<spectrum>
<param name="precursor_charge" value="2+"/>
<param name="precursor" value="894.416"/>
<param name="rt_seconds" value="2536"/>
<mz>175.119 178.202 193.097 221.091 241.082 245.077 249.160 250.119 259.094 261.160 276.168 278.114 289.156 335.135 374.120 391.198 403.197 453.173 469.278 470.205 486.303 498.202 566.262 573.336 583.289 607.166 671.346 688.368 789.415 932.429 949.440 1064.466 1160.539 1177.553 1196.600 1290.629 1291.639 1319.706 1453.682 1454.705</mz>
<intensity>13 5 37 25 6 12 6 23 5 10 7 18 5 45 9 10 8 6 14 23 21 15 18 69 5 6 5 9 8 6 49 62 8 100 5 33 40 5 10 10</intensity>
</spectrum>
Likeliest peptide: GYNYILDC(+57.02)TDSPLTR
Confidence in the match: near certain
Alternative assignments: none
PTMs: carbamidomethylation on C8
Elemental formula: C77H118N20O27S
Protein: Adenylyltransferase and sulfurtransferase UBA4 (UBA4, P38820)
Position in protein: 157-171
Observed mass: 1786.817 Da
Order not fixed by the main ion series: G1-Y2, P12-L13
Matched peaks:
ion	m/z
y10	1177.553
y5	573.336
y9	1064.466
y8	949.440
b3	335.135
y11 iso1	1291.639
a2	193.097
y11	1290.629
b2	221.091
int. YN-28	250.119
a4	470.205
y4	486.303
int. YN	278.114
b4	498.202
y4-17	469.278
y1	175.119
y12	1453.682
int. NYI	391.198
y6	688.368
y10-17	1160.539
y7	789.415
y2	276.168
y8-17	932.429
y6-17	671.346

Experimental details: The sample was taken from Saccharomyces cerevisiae. Recorded for this sample: method: Orbitrap Fusion Lumos, C-terminal FLAG tag dataset. The proteins were cleaved with trypsin.